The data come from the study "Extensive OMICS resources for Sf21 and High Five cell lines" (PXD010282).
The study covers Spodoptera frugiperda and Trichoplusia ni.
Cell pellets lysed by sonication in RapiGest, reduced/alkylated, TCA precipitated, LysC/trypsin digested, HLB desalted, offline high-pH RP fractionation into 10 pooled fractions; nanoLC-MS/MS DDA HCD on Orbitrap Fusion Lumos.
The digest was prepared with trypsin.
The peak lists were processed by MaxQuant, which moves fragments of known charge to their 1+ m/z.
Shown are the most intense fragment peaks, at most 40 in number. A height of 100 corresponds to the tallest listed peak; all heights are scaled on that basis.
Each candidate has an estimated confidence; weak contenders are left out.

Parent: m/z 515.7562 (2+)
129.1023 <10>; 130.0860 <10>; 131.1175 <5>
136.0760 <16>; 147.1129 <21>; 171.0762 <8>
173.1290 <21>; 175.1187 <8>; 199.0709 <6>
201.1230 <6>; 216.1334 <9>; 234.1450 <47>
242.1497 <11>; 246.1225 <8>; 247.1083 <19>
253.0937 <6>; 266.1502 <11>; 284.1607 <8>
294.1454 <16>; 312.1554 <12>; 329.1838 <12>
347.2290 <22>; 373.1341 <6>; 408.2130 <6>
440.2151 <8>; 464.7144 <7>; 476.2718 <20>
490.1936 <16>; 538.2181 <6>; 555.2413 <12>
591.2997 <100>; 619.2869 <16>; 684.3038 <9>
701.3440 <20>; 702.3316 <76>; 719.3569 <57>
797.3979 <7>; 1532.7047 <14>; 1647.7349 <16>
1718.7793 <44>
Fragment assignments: y1 +K (147.1129); y2 +S (234.1450); y3 +L (347.2290); y4 +E (476.2718); y5 +D (591.2997); y6 +Q (719.3569); b2 +(pyro)-QS (199.0709); b3 +L (312.1554); b4 +Q (440.2151); b5 +D (555.2413); y1-18 (129.1023); y1-17 (130.0860); y2-18 (216.1334); y6-18 (701.3440); y6-17 (702.3316); y7-17^2 (408.2130); b3-18 (294.1454); b5-17 (538.2181); a2 (171.0762); a3 (284.1607); internal-SL-28 (173.1290); internal-SL (201.1230); internal-LQ (242.1497); internal-SLQ (329.1838); internal-QDE (373.1341)
Proposed peptide: (pyro)-QSLQDELSK
Confidence: confident, 99%
PTMs: cyclisation to pyroglutamate on the N-terminus
Precursor error: -0.0 ppm
Intensity explained: 72%
Bonds covered: 7 of 8
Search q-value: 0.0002
Measured neutral mass: 1029.498 Da
Order not fixed by the main ion series: Q1-S2